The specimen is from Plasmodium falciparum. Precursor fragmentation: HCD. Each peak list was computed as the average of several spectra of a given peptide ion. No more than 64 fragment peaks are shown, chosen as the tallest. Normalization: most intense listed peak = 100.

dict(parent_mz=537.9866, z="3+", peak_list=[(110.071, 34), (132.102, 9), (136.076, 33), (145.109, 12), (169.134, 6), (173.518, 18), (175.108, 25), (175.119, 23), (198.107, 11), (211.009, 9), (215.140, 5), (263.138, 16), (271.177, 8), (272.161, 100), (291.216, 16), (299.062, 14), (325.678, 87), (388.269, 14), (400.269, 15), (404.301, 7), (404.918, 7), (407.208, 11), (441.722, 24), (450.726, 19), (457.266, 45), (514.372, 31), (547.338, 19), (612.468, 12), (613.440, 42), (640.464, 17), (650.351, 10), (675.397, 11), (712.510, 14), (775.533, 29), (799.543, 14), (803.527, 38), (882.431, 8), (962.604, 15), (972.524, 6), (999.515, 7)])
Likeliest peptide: (itraq4)-RHPDYSVVLLLR
Estimated confidence: secure
Elemental formula: C71[13C]3H122N21[15N]O18
Backbone bonds with an ion: 6 of 11
Ions assigned: y1 (175.119) | y4 (514.372) | y5 (613.440) | y6 (712.510) | y7 (799.543) | y8 (962.604) | b4 (650.351) | b4^2 (325.678) | b5^2 (407.208) | b6^2 (450.726) | b7 (999.515) | y2-NH3 (271.177) | b6-H2O (882.431) | b6-H2O^2 (441.722) | imm H (110.071) | imm Y (136.076) | tag ion (145.109)